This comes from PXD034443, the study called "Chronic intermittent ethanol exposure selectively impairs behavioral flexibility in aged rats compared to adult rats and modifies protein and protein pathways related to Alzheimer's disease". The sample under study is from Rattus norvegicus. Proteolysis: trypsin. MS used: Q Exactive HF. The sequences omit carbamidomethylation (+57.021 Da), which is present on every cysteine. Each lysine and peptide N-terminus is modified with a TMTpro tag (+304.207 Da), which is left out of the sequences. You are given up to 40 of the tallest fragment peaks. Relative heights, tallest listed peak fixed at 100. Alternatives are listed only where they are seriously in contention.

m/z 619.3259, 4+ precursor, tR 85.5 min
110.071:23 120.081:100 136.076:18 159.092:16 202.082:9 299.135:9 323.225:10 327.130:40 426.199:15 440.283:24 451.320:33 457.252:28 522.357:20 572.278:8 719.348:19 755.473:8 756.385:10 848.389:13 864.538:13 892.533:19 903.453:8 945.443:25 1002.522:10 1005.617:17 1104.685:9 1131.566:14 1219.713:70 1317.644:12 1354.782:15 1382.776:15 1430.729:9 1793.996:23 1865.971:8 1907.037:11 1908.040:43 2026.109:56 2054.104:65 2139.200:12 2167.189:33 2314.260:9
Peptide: ILHSHLVDYFPEFDGPQR, 99%
Modified residues: only the fixed ones | Matched intensity: 44% | Backbone bonds with an ion: 11 of 17 | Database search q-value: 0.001 | Residues the ladder does not order: I1-S4, G15-R18
Fragment assignments: {"457.252": "y4", "572.278": "y5", "719.348": "y6", "848.389": "y7", "945.443": "y8", "755.473": "b4", "892.533": "b5", "1005.617": "b6", "1104.685": "b7", "1219.713": "b8", "1382.776": "b9", "864.538": "a5", "1354.782": "a9", "110.071": "imm. H", "120.081": "imm. F", "136.076": "imm. Y"}